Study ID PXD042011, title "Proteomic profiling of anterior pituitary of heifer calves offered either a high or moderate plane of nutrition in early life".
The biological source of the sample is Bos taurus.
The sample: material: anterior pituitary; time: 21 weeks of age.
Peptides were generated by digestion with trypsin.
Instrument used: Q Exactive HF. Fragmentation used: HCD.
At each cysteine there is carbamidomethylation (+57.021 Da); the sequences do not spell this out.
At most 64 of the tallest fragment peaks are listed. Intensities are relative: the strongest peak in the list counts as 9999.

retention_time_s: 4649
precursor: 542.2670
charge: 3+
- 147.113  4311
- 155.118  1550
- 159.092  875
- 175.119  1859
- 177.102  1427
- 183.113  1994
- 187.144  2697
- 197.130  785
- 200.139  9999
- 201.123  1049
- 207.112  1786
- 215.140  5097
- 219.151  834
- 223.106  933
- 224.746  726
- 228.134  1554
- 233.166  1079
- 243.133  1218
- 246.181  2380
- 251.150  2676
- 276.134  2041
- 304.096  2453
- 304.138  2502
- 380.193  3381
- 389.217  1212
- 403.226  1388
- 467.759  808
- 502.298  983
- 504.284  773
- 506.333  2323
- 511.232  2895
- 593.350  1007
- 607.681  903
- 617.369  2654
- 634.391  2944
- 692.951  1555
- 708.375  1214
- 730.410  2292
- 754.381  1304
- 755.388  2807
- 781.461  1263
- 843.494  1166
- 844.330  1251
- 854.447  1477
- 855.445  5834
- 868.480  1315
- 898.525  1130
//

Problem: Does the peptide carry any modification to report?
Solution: None to report.

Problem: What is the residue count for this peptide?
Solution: Residues: 13.

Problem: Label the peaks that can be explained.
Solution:
147.11,y1 +K
246.18,y2 +V
506.33,y4 +FL
634.39,y5 +Q
781.46,y6 +F
251.15,b2 +IH
380.19,b3 +E
511.23,b4 +M
844.33,b7 +MDS
617.37,y5-NH3
389.22,internal QFL

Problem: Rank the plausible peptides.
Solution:
1) IHEMMDSFQFLVK (99%)